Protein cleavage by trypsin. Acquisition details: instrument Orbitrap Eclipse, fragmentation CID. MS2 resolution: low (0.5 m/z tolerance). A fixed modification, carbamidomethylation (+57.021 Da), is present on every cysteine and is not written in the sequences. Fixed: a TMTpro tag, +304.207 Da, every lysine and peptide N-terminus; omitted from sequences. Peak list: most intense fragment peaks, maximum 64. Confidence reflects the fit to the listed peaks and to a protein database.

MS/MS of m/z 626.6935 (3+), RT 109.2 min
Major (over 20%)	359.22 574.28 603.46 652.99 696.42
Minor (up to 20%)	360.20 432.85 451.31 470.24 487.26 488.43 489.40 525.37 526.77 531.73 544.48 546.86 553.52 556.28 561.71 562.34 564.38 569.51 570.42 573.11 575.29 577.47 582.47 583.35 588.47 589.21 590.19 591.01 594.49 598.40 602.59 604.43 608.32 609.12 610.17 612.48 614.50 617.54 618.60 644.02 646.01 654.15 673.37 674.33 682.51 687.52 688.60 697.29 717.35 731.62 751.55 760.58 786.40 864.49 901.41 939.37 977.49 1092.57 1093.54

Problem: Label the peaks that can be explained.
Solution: y3 at 359.22, y4 at 487.26, y5 at 574.28, y6 at 673.37, y7 at 786.40, y8 at 901.41, y8^2 at 451.31, b4 at 717.35, b5 at 864.49, b5^2 at 432.85, b6^2 at 489.40, b7 at 1092.57, b7^2 at 546.86, b8^2 at 603.46, b9^2 at 652.99, b10^2 at 696.42, b11^2 at 760.58, y4-NH3 at 470.24, b10-H2O^2 at 687.52, y3+i at 360.20, y4+i at 488.43, y5+i at 575.29, y6+i at 674.33, b7+i at 1093.54

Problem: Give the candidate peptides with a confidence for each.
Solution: GLELFLDLVSQPSR
Match probability: 99%

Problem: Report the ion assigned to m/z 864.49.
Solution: The peak at m/z 864.49 comes from b5, that is, the first 5 residues (GLELF), charge 1+.

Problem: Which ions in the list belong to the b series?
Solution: b4, b5, b6, b7, b8, b9, b10 and b11.

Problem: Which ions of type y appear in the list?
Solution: y3, y4, y5, y6, y7 and y8.